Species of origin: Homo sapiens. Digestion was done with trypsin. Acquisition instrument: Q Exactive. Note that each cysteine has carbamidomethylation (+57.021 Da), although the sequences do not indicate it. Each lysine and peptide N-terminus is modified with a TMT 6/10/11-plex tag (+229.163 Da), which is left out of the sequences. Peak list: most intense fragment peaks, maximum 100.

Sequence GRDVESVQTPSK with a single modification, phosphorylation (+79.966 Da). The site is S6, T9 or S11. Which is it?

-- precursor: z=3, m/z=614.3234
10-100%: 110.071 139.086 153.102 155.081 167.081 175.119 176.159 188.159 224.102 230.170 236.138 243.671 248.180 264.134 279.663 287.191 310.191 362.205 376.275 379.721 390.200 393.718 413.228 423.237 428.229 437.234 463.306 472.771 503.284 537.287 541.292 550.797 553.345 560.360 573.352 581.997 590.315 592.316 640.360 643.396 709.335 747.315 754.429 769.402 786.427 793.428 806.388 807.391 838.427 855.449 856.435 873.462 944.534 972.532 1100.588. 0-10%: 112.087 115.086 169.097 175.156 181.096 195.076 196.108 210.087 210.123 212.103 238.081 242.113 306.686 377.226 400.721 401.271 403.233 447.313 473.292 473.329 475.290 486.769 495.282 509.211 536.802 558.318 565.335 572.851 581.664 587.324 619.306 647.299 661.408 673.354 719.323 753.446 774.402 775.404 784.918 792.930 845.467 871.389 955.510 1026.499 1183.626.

With the modification at T9, the peptide reads GRDVESVQT[+79.9663]PSK. Take y2+ at 463.306 and y3+ at 560.360: this evidence fits T9 and not S11. Modification at T9 explains b6++ at 437.234, b6+ at 873.462 and b7+ at 972.532; modification at S6 does not.

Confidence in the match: 99%
Assignments: 376.28 (y1+) | 463.31 (y2+) | 560.36 (y3+) | 287.19 (b1+) | 558.32 (b3+) | 279.66 (b3++) | 786.43 (b5+) | 393.72 (b5++) | 873.46 (b6+) | 437.23 (b6++) | 972.53 (b7+) | 486.77 (b7++) | 1100.59 (b8+) | 550.80 (b8++) | 643.40 (y4-H3PO4+) | 541.29 (b3-NH3+) | 640.36 (b4-NH3+) | 769.40 (b5-NH3+) | 855.45 (b6-H2O+) | 856.44 (b6-NH3+) | 428.23 (b6-H2O++) | 955.51 (b7-NH3+) | 1183.63 (b9-H3PO4+) | 592.32 (b9-H3PO4++) | 845.47 (a6+) | 944.53 (a7+) | 581.66 (prec-H3PO4+++) | 112.09 (immonium R-NH3) | 230.17 (cleaved tag) | 582.00 (prec-H3PO4+++ M+1)